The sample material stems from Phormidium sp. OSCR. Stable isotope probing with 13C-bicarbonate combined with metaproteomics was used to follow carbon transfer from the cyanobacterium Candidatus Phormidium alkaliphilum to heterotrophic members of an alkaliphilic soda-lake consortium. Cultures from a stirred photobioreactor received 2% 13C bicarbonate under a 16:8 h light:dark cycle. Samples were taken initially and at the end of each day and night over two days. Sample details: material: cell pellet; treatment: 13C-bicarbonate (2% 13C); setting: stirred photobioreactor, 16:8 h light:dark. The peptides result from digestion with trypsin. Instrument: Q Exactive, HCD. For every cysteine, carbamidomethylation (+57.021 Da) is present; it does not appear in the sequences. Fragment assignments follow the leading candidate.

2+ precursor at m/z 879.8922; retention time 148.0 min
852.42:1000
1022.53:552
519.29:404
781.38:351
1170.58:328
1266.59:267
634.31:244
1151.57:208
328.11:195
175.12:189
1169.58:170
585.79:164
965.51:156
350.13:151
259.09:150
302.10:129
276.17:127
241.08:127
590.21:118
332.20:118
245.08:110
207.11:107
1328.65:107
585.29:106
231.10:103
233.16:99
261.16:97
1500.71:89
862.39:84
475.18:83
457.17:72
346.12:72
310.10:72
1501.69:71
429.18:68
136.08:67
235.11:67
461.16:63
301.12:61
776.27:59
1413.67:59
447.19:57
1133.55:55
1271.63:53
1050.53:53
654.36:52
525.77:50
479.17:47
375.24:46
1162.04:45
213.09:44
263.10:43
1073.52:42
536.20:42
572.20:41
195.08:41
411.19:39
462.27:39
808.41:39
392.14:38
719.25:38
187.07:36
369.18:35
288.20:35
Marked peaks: y1 +R (175.12), y2 +I (288.20), y3 +S (375.24), y4 +S (462.27), y5 +G (519.29), y6 +D (634.31), y7 +F (781.38), y8 +A (852.42), y9 +I (965.51), y10 +G (1022.53), y11 +E (1151.57), y12 +D (1266.59), y13 +F (1413.67), y14 +S (1500.71), b2 +EE (259.09), b3 +S (346.12), y11-H2O (1133.55), b2-H2O (241.08), b3-H2O (328.11), b4-H2O (475.18), b5-H2O (590.21), b6-H2O (719.25), b7-H2O (776.27), a2 (231.10), internal-EG (187.07), internal-SF-CO (207.11), internal-SF (235.11), internal-DE (245.08), internal-FD (263.10), internal-DEG (302.10), internal-IAF (332.20), internal-SFD (350.13), internal-FDE (392.14)
Candidates:
#1 EESFDEGIAFDGSSIR | almost certain, 99%
Matched intensity: 69% | Bonds covered: 14 of 15 | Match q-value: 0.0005 | Cleavage: one end was not made by the enzyme